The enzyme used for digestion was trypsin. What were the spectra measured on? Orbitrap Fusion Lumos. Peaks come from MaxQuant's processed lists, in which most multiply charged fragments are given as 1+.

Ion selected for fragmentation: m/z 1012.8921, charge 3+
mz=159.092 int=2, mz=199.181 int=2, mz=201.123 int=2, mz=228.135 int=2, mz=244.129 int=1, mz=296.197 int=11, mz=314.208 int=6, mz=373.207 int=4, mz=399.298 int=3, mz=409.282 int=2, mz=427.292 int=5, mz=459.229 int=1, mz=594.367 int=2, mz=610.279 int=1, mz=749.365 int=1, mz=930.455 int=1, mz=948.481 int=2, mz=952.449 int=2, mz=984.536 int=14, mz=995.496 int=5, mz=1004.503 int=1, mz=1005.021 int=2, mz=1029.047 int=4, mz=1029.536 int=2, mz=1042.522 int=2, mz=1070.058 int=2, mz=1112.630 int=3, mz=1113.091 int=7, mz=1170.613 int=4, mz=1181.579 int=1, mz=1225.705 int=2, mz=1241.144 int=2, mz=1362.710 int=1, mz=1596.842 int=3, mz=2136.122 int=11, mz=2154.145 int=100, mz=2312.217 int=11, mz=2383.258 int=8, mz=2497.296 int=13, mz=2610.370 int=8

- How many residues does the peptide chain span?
  27 amino acid residues.

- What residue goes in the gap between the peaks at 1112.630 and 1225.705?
  Observed 113.075, residue mass 113.084, matched to leucine or isoleucine (L/I).

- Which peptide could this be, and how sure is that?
  1. ISIIINASAPPYTVQNELKPEQIEQLK [99%]

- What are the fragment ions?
  201.123 (b2), 228.135 (int IN), 296.197 (b3-H2O), 314.208 (b3), 399.298 (a4), 409.282 (b4-H2O), 427.292 (b4), 984.536 (y8), 1029.047 (y17++), 1112.630 (y9), 1113.091 (y19++), 1225.705 (y10), 1596.842 (y13), 2136.122 (y18-H2O), 2154.145 (y18), 2312.217 (y20), 2383.258 (y21), 2497.296 (y22), 2610.370 (y23)

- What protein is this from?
  Nuclear RNA export factor 1 (Nxf1, Q99JX7), residues 186 to 212.